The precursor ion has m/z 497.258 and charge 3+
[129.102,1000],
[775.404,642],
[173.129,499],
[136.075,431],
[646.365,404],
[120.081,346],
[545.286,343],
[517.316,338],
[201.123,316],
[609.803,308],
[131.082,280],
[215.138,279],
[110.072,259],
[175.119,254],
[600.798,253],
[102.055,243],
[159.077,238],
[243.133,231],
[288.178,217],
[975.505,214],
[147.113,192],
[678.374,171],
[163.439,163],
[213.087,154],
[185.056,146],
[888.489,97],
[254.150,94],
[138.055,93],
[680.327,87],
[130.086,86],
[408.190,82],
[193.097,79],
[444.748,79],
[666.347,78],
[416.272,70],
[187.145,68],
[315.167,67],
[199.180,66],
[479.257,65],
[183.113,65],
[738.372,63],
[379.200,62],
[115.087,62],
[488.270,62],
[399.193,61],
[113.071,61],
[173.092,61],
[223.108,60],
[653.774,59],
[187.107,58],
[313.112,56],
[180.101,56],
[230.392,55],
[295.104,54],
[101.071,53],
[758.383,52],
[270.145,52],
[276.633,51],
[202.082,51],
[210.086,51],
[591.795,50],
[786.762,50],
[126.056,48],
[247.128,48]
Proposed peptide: unidentified

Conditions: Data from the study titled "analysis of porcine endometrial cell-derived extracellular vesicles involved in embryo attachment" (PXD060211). The material is from Sus scrofa domesticus. The sample: strain: primary endometrial cells; material: extracellular vesicles from cell culture medium; medium: DMEM without fetal bovine serum. Proteolytic enzyme: trypsin. Recorded on Q Exactive.